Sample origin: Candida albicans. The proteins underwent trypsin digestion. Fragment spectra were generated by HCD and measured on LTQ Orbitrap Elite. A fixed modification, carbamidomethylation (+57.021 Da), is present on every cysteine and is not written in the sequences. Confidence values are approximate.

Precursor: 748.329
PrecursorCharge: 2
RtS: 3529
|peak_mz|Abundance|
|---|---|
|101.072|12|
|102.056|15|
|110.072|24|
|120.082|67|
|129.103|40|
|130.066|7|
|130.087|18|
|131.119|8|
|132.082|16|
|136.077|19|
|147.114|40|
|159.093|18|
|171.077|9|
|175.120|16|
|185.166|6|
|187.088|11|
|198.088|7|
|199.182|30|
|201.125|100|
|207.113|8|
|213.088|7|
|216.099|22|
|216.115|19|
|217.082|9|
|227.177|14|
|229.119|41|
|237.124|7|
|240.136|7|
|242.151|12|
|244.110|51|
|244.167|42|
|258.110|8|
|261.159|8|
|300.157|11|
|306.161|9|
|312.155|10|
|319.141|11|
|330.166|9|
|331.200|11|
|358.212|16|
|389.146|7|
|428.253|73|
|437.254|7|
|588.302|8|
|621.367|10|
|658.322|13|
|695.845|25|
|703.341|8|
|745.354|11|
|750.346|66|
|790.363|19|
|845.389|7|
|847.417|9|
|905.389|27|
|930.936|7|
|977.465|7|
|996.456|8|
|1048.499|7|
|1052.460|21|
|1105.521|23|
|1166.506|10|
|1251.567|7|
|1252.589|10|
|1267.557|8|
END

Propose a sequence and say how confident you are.
DITNFDSDTENPK
Certainty: good

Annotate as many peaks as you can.
102.056 Imm-E; 120.082 Imm-F; 129.103 y1-H2O; 130.087 y1-NH3; 147.114 y1; 201.125 a2; 229.119 b2; 244.167 y2; 312.155 b3-H2O; 330.166 b3; 358.212 y3; 588.302 y5; 790.363 y7; 905.389 y8; 1052.460 y9; 1166.506 y10; 1267.557 y11

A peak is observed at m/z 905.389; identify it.
You are looking at y8 at m/z 905.389, which corresponds to the last 8 residues (DSDTENPK), charge 1+.

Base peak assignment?
m/z 201.125 is a2: the first 2 residues (DI), charge 1+, minus CO.

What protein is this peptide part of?
Peroxisomal hydratase-dehydrogenase-epimerase (FOX2, A0A1D8PJ13), residues 576 to 588.

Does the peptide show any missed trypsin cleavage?
The peptide contains none.